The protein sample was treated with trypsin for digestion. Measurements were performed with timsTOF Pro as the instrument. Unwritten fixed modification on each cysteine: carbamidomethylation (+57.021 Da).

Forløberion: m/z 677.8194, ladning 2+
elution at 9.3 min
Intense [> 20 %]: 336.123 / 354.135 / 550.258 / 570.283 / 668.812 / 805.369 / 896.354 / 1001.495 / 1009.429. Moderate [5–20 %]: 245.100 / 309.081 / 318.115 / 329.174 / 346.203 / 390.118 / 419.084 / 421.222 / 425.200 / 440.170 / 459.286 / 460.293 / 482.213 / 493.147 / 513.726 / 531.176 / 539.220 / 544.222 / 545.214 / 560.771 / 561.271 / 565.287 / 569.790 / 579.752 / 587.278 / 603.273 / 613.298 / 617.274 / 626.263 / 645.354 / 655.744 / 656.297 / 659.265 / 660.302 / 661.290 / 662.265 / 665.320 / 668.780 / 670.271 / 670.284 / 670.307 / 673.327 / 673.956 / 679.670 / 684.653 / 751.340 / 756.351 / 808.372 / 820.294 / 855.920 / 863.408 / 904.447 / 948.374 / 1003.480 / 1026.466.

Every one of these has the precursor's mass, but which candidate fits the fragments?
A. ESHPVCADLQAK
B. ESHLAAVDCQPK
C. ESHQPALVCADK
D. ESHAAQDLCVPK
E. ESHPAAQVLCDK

Answer: A

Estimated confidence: 0.99
Explained peaks:
mz,ion
346.203,y3
459.286,y4
645.354,y6
805.369,y7
904.447,y8
1001.495,y9
569.790,y10^2+
613.298,y11^2+
354.135,b3
550.258,b5
896.354,b8
1009.429,b9
329.174,y3-NH3
560.771,y10-H2O^2+
561.271,y10-NH3^2+
336.123,b3-H2O
668.812,precursor-H2O^2+
656.297,internal-PVCADL